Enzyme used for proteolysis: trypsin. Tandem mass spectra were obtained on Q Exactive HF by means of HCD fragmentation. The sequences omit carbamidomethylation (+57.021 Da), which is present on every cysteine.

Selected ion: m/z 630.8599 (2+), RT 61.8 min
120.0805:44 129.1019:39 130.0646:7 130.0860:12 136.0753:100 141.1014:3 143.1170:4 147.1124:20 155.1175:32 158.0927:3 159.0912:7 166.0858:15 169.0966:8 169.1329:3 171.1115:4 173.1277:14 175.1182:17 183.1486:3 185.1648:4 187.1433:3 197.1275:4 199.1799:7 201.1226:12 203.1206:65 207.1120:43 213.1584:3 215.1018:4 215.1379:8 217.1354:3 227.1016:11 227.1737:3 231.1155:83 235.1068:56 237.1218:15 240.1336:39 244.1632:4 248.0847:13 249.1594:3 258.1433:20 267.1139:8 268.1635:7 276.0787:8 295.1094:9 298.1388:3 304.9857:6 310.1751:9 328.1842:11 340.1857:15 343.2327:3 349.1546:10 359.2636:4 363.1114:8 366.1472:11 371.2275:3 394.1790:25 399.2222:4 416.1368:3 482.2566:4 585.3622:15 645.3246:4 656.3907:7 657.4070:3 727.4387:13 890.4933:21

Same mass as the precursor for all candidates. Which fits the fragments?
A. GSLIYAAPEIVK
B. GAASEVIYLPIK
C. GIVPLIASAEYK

A

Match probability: 0.99
Assignments:
mz,ion
129.1019,y_1-H2O
130.0860,y_1-NH3
136.0753,imm Y
147.1124,y_1
240.1336,b_3-H2O
258.1433,b_3
298.1388,int APE
340.1857,int PEI
343.2327,a_4
359.2636,y_3
371.2275,b_4
585.3622,y_5
656.3907,y_6
727.4387,y_7
890.4933,y_8